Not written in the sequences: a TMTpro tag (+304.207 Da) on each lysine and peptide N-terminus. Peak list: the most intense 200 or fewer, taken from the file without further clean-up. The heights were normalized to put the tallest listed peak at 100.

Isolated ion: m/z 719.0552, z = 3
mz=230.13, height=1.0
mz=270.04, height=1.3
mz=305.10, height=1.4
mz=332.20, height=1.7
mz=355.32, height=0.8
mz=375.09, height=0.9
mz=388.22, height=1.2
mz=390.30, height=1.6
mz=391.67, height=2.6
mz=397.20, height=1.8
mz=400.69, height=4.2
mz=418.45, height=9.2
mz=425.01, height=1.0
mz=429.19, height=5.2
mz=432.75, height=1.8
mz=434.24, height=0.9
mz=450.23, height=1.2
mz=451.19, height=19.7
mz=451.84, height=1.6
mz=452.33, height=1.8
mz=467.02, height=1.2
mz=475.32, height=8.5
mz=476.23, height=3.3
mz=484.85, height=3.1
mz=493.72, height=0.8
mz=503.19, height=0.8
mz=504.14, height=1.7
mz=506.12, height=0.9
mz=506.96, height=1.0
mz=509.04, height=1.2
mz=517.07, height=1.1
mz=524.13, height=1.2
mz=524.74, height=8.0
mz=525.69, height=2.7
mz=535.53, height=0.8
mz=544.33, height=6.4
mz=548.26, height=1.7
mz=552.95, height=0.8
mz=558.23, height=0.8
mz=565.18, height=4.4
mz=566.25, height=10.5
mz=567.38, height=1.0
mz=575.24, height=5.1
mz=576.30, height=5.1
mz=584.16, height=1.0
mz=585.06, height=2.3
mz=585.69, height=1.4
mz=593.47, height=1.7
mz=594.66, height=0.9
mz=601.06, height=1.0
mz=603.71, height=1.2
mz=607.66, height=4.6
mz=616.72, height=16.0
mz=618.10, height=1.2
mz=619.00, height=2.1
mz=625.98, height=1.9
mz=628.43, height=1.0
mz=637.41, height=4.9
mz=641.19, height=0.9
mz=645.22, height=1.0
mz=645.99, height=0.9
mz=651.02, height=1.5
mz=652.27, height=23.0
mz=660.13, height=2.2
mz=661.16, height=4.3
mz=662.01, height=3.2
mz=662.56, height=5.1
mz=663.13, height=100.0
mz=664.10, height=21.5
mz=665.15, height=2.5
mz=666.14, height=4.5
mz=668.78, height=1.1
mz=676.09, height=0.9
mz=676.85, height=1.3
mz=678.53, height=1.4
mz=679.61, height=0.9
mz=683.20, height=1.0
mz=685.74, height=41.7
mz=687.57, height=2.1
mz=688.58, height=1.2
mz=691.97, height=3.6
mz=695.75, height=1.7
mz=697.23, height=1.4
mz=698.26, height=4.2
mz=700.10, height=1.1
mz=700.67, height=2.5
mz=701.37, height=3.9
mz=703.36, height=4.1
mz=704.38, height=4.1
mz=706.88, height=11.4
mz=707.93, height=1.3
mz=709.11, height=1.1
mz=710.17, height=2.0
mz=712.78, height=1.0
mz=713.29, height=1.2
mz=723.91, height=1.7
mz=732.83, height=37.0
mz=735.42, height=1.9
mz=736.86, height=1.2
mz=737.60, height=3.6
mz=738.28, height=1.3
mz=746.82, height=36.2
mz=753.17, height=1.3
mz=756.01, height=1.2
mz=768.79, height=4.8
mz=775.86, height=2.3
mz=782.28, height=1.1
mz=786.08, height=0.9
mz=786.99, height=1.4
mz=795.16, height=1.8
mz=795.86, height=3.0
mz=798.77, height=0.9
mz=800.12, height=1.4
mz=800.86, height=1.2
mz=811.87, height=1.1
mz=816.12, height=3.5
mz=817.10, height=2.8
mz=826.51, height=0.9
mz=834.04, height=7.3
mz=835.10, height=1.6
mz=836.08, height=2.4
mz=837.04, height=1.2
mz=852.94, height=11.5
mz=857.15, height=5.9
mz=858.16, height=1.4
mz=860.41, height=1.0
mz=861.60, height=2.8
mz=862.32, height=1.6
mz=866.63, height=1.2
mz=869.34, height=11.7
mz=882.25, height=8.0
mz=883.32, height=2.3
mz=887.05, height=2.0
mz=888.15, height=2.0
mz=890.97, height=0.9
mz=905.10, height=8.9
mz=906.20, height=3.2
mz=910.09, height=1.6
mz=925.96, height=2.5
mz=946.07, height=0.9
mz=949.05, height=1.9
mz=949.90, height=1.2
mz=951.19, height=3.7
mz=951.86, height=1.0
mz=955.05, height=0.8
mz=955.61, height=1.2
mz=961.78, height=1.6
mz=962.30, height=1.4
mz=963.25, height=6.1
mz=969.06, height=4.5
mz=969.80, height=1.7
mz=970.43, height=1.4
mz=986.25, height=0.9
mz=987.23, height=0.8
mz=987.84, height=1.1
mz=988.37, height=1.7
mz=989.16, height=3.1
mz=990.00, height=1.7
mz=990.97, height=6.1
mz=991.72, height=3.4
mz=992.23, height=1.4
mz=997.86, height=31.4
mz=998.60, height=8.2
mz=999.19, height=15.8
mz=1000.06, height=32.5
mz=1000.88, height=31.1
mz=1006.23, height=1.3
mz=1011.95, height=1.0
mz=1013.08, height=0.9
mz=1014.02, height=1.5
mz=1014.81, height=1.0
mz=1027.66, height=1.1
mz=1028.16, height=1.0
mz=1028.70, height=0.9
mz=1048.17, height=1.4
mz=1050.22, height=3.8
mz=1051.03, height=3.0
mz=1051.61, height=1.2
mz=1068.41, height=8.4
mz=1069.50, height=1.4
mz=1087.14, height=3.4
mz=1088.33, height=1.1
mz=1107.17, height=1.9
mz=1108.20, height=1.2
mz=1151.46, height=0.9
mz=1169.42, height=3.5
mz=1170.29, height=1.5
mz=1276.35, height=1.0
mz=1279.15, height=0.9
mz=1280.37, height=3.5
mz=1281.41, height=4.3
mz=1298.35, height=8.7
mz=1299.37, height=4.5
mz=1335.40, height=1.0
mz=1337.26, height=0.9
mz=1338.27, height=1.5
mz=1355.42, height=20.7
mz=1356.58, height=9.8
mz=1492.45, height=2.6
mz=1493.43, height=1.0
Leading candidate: LFTSESVTEGHPDK, 0.99
Modifications: only the fixed ones | Monoisotopic mass: 2154.1454 Da | Error: -0.8 ppm | Bonds covered: 11 of 13 | Observed mass: 2154.144 Da
What each peak is: 663.13 y3; 746.82 b11 2+; 664.10 y3 isotope; 1355.42 b10; 451.19 y1; 869.34 y13 2+; 852.94 b13 2+; 566.25 y2; 1356.58 b10 isotope; 1298.35 b9; 1068.41 b7; 882.25 b5; 544.33 y7 2+; 857.15 y5; 637.41 y9 2+; 1299.37 b9 isotope; 666.14 b3; 565.18 b2; 1169.42 b8; 1492.45 b11; 883.32 b5 isotope; 1170.29 b8 isotope; 1069.50 b7 isotope; 858.16 y5 isotope; 1493.43 b11 isotope; 567.38 y2 isotope

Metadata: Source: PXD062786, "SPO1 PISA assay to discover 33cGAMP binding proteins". Origin (species): Bacillus phage SPO1. Conditions of this sample: material: phage-infected cell lysate; extract: soluble protein after heat treatment (PISA); multiplexed conditions: buffer control, 3′3′-cGAMP 200 µM, 3′3′-cGG 200 µM; heat gradient 48–58 °C. Protease for the digest: trypsin. Fragment spectra were generated by CID and measured on Orbitrap Eclipse. Fragment m/z values are accurate only to about 0.5.